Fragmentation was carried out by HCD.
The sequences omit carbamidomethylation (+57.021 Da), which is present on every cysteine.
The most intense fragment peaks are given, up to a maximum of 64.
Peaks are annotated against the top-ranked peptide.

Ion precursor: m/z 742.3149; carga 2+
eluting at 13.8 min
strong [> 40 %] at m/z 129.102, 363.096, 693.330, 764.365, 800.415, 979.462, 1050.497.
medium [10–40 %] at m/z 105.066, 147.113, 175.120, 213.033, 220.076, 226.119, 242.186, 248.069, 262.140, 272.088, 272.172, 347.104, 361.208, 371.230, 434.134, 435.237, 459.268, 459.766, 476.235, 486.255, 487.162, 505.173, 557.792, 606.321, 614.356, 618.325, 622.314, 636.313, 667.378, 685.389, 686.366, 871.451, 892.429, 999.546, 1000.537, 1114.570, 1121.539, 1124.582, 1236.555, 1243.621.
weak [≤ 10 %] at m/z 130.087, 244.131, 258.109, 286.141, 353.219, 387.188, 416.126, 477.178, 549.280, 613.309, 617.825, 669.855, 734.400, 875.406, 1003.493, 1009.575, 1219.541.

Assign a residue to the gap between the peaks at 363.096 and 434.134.
Gap: 71.038 | Match: alanine (A) | Residue mass: 71.037

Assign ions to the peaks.
* 175.120 = y1
* 272.172 = y2
* 435.237 = y3
* 549.280 = y4
* 636.313 = y5
* 693.330 = y6
* 764.365 = y7
* 892.429 = y8
* 979.462 = y9
* 1050.497 = y10
* 1121.539 = y11
* 1236.555 = y12
* 248.069 = b2
* 363.096 = b3
* 434.134 = b4
* 505.173 = b5
* 875.406 = y8-NH3
* 1219.541 = y12-NH3
* 416.126 = b4-H2O
* 487.162 = b5-H2O
* 220.076 = a2
* 477.178 = a5
* 258.109 = internal DAA
* 347.104 = internal CDA

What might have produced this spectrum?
{"SCDAASQAGSNYPR": "99%"}

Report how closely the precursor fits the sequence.
The calculated m/z comes out at 742.3152, for an error of -0.3 ppm.

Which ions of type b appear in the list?
b2, b3, b4 and b5.

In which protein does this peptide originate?
Iron-sulfur cluster co-chaperone protein HscB (HSCB, Q8IWL3), residues 27 to 40.

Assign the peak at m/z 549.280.
m/z 549.280 is assigned as y4, that is, the last 4 residues (NYPR), charge 1+.